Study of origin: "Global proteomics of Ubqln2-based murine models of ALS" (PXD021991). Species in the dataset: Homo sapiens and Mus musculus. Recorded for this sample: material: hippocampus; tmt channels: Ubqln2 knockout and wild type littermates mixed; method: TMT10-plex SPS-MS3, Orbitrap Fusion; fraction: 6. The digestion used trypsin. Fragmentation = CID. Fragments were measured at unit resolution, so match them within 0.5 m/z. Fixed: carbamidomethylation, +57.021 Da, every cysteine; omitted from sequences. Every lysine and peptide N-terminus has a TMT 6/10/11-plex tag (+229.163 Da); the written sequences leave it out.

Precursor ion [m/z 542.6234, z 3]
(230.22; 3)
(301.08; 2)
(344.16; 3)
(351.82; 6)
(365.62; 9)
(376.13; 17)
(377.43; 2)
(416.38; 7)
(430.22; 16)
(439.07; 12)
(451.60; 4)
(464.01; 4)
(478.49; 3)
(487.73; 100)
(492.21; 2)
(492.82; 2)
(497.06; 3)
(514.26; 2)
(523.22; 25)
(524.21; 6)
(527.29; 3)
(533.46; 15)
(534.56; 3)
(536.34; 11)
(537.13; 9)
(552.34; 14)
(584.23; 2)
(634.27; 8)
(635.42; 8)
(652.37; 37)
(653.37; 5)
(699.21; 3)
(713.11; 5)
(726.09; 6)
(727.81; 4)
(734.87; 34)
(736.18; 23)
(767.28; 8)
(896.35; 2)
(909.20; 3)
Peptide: RQSEEDEFK
Probability: 99%
Other candidates: nothing close
Precursor mass error: +1.3 ppm | Intensity explained: 59% | Bond coverage: 7 of 8 | Measured neutral mass: 1624.848 Da | Order not shown by the fragments: R1-Q2
Peaks accounted for: b3(2+) (301.08) | b4(2+) (365.62) | y1 (376.13) | b5(2+) (430.22) | b6(2+) (487.73) | b2 (514.26) | y2 (523.22) | y2 13C (524.21) | b7(2+) (552.34) | b3-NH3 (584.23) | y3-H2O (634.27) | y3 (652.37) | y3 13C (653.37) | y4 (767.28) | y5 (896.35)